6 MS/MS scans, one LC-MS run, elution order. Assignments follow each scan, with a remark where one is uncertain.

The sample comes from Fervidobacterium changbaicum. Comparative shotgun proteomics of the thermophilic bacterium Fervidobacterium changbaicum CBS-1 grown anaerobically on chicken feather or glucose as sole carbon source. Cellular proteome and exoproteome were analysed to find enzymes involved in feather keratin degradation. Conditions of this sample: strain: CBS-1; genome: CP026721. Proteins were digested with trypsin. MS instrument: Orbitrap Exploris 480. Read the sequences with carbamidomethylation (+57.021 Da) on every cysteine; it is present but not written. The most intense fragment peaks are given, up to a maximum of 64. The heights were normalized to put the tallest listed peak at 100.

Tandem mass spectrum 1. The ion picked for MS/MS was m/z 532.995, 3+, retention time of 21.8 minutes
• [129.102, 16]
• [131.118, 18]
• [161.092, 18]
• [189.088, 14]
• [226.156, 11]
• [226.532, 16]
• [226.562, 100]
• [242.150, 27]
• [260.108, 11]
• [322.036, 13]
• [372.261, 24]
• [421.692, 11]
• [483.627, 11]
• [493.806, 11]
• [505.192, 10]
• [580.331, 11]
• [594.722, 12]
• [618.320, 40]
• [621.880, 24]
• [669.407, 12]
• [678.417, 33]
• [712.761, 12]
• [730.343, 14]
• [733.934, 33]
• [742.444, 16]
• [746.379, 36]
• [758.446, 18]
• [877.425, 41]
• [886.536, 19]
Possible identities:
- IQLGTVVKEEKPKK, probability 0.90
Elemental formula: C72H129N19O21 | Order not fixed by the main ion series: G4-V7, E9-K11, P12-K14
Matched peaks:
129.102 y1-H2O
242.150 b2
372.261 y3
621.880 y11++
669.407 y12-H2O++
678.417 y12++
733.934 y13-NH3++
742.444 y13++
758.446 y6
886.536 y7

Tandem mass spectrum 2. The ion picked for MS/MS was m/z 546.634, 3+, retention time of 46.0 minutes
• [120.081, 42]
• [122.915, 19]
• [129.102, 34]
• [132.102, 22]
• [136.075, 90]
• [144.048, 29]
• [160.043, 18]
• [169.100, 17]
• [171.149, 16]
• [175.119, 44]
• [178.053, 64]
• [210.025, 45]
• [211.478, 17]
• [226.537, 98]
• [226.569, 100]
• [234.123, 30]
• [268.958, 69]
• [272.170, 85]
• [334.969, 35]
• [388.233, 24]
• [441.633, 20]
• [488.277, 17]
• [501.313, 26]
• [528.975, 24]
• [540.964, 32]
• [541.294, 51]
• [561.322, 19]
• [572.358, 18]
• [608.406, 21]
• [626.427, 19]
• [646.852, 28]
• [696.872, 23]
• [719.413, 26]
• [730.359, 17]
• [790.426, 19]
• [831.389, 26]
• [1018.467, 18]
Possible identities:
- RLDRYSQFALAAAR, probability 0.90
Elemental formula: C72H116N24O20 | Order not fixed by the main ion series: R1-Q7
Matched peaks:
120.081 imm(F)
136.075 imm(Y)
175.119 y1
388.233 y4
501.313 y5
540.964 p-NH3+++
541.294 p-NH3+++ 13C
572.358 y6
696.872 b12++
719.413 y7

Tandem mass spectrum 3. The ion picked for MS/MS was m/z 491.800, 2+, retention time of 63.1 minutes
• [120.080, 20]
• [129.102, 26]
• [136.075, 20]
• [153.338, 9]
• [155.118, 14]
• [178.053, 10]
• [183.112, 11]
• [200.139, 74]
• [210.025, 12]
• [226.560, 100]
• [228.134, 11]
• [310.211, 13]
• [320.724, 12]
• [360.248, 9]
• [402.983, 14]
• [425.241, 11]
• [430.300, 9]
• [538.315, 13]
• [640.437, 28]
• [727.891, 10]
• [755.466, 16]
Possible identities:
- NIDPLVLAK, probability 0.90
Elemental formula: C45H79N11O13 | Order not fixed by the main ion series: N1-I2, P4-L5, V6-K9
Matched peaks:
129.102 y1-H2O
200.139 a2
228.134 b2
310.211 internal PLV
320.724 y6++
425.241 internal DPLV
430.300 y4
640.437 y6
755.466 y7

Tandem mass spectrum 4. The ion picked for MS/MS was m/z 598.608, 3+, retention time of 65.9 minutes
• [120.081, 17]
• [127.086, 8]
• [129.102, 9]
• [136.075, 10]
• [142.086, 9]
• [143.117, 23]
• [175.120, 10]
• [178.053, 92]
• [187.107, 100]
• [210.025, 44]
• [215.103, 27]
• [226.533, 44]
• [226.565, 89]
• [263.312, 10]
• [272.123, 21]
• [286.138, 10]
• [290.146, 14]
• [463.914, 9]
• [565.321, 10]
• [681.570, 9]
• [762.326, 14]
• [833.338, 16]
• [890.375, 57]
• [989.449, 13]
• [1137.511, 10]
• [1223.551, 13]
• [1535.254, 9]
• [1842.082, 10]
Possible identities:
- DVGIDASFVGAYGHDDR, probability 0.98
Elemental formula: C77H112N22O28 | Order not fixed by the main ion series: D1-V2, I4-A6, S7-F8, Y12-D15
Matched peaks:
120.081 imm(F)
136.075 imm(Y)
175.120 y1
187.107 a2
215.103 b2
272.123 b3
286.138 internal GID
290.146 y2
762.326 y6
833.338 y7
890.375 y8
989.449 y9
1223.551 y11

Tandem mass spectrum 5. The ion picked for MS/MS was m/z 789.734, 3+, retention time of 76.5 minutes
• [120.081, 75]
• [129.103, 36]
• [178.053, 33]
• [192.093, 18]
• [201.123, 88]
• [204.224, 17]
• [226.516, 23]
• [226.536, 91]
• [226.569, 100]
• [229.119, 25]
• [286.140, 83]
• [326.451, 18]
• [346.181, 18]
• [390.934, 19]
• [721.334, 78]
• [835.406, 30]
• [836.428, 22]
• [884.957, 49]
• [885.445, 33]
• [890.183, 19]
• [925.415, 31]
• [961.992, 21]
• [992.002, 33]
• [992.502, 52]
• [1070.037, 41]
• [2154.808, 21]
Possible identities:
- DLGVDVVIESTGKFTERDGAMK, probability 0.60
- other, probability 0.40
Matched peaks:
120.081 imm(F)
129.103 y1-H2O
201.123 a2
229.119 b2
286.140 b3
835.406 y15++
884.957 y16++
992.002 y18++
992.502 y18++ 13C
1070.037 y20++

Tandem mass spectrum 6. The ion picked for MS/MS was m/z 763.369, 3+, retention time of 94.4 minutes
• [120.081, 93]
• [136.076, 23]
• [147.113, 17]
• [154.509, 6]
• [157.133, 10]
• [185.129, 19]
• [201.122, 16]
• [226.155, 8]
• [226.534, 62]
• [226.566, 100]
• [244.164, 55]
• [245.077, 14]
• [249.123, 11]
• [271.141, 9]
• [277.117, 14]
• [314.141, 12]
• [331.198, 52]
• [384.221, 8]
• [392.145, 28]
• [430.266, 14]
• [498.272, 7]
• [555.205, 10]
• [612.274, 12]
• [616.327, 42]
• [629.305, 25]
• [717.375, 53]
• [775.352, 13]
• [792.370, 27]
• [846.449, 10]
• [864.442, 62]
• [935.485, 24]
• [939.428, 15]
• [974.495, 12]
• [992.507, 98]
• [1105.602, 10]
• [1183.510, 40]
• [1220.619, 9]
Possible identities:
- LAAQNMYFEDIGAFTGEVSPK, probability 0.99
Elemental formula: C103H154N24O33S | Order not fixed by the main ion series: L1-A2, A3-Q4, G16-E17
Matched peaks:
120.081 imm(F)
136.076 imm(Y)
147.113 y1
157.133 a2
185.129 b2
226.155 y2-H2O
244.164 y2
245.077 internal ED
249.123 internal FT
271.141 internal AAQ
277.117 internal FE
331.198 y3
384.221 b4
392.145 internal FED
430.266 y4
498.272 b5
555.205 internal YFED
612.274 b6-NH3
616.327 y6
629.305 b6
717.375 y7
775.352 b7-NH3
792.370 b7
846.449 y8-H2O
864.442 y8
935.485 y9
939.428 b8
974.495 y10-H2O
992.507 y10
1105.602 y11
1183.510 b10
1220.619 y12